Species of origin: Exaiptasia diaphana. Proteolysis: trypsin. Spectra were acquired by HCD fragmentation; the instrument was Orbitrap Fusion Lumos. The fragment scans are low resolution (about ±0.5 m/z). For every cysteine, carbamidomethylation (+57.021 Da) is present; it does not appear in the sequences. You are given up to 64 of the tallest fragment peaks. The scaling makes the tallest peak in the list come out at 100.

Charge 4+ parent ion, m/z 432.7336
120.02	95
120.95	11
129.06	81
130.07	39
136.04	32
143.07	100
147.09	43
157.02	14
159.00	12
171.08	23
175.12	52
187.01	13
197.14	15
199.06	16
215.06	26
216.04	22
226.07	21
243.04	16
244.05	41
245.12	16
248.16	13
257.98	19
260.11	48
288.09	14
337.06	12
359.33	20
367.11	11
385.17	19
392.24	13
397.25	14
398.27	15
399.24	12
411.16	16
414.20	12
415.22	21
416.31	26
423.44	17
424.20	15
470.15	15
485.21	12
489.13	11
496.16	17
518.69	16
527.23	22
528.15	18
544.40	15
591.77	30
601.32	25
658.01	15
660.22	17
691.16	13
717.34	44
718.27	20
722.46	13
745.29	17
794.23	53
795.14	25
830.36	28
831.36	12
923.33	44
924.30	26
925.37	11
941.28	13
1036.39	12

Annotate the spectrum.
immonium F 120.02
y1-H2O 129.06
a2 143.07
y1 147.09
b2 171.08
y2 248.16
y6 2+ 359.33
y3 385.17
b4 414.20
b5 527.23
y10 2+ 601.32
y11 2+ 658.01
y5 660.22
y6 717.34
y6 13C 718.27
y12 2+ 722.46
y7 830.36
y7 13C 831.36

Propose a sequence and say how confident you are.
* AVNEIDKQLGFQHTK (very strong, 99%)

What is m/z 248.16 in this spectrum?
The identity of the m/z 248.16 peak is y2: the last 2 residues (TK), charge 1+.